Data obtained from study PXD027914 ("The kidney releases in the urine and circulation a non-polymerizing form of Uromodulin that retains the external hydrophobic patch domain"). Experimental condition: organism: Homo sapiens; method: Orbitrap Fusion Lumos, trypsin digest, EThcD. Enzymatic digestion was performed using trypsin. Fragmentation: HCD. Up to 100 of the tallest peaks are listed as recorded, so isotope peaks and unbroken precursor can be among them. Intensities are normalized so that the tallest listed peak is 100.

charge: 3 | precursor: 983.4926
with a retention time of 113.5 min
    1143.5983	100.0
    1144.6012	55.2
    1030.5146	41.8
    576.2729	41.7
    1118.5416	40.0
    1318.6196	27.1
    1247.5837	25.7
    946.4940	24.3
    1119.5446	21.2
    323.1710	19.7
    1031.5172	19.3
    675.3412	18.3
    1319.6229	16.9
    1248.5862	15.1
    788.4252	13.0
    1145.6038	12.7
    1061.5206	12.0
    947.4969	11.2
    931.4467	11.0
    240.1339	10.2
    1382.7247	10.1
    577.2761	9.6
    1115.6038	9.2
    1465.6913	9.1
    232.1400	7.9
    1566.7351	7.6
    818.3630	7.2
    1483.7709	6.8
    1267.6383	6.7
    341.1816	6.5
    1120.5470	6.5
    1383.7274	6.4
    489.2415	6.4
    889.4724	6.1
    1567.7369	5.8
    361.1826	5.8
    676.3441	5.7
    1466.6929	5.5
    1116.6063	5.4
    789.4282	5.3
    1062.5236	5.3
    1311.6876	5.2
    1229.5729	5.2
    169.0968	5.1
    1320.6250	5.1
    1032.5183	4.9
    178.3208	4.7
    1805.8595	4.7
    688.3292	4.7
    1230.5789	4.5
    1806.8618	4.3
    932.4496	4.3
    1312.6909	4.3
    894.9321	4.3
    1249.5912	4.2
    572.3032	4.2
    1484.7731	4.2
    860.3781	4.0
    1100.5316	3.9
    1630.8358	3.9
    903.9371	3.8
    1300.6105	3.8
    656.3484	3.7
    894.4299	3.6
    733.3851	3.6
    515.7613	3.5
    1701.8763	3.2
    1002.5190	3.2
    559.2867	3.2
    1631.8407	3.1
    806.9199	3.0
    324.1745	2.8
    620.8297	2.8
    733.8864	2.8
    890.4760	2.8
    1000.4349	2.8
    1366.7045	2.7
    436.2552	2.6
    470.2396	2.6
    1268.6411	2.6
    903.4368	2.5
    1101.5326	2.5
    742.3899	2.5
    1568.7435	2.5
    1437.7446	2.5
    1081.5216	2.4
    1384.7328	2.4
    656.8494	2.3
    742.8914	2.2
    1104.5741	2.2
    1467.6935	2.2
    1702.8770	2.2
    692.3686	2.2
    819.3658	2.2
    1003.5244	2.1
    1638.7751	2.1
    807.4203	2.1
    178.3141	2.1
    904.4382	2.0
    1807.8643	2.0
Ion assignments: 232.1400 is y_2, 361.1826 is y_3, 489.2415 is y_4, 576.2729 is y_5, 675.3412 is y_6, 788.4252 is y_7, 889.4724 is y_8, 946.4940 is y_9, 1061.5206 is y_10, 1118.5416 is y_11, 1247.5837 is y_12, 1318.6196 is y_13, 1465.6913 is y_14, 1566.7351 is y_15, 1805.8595 is y_18, 903.4368 is y_18 2+, 818.3630 is b_8, 931.4467 is b_9, 1030.5146 is b_10, 515.7613 is b_10 2+, 1143.5983 is b_11, 572.3032 is b_11 2+, 620.8297 is b_12 2+, 1311.6876 is b_13, 656.3484 is b_13 2+, 1382.7247 is b_14, 1483.7709 is b_15, 742.3899 is b_15 2+, 1630.8358 is b_16, 1701.8763 is b_17, 1100.5316 is y_11-H2O, 1229.5729 is y_12-H2O, 1300.6105 is y_13-H2O, 894.4299 is y_18-H2O 2+, 733.3851 is b_15-H2O 2+, 806.9199 is b_16-H2O 2+, 1002.5190 is a_10, 1115.6038 is a_11, 169.0968 is internal PA, 240.1339 is internal PAA, 341.1816 is internal PAAT, 559.2867 is internal PAATFA, 577.2761 is y_5 13C, 656.8494 is b_13 2+ 13C, 676.3441 is y_6 13C, 733.8864 is b_15-H2O 2+ 13C, 742.8914 is b_15 2+ 13C, 789.4282 is y_7 13C, 807.4203 is b_16-H2O 2+ 13C, 819.3658 is b_8 13C, 890.4760 is y_8 13C, 894.9321 is y_18-H2O 2+ 13C, 903.9371 is y_18 2+ 13C, 904.4382 is y_18 2+ 13C2, 932.4496 is b_9 13C, 947.4969 is y_9 13C, 1003.5244 is a_10 13C, 1031.5172 is b_10 13C, 1032.5183 is b_10 13C2, 1062.5236 is y_10 13C, 1101.5326 is y_11-H2O 13C, 1116.6063 is a_11 13C, 1119.5446 is y_11 13C, 1120.5470 is y_11 13C2, 1144.6012 is b_11 13C, 1145.6038 is b_11 13C2, 1230.5789 is y_12-H2O 13C, 1248.5862 is y_12 13C, 1249.5912 is y_12 13C2, 1312.6909 is b_13 13C, 1319.6229 is y_13 13C, 1320.6250 is y_13 13C2, 1383.7274 is b_14 13C, 1384.7328 is b_14 13C2, 1466.6929 is y_14 13C, 1467.6935 is y_14 13C2, 1484.7731 is b_15 13C, 1567.7369 is y_15 13C, 1568.7435 is y_15 13C2, 1631.8407 is b_16 13C, 1702.8770 is b_17 13C, 1806.8618 is y_18 13C, 1807.8643 is y_18 13C2
Possible identities:
- TATSDRADLVLPAATFAEGDGTLVSQEGR | almost certain, 99%
Modifications: none
Explained intensity: 92%
Bond coverage: 20 of 28
Observed mass: 2947.456 Da
Order not shown by the fragments: T1-D8, G28-R29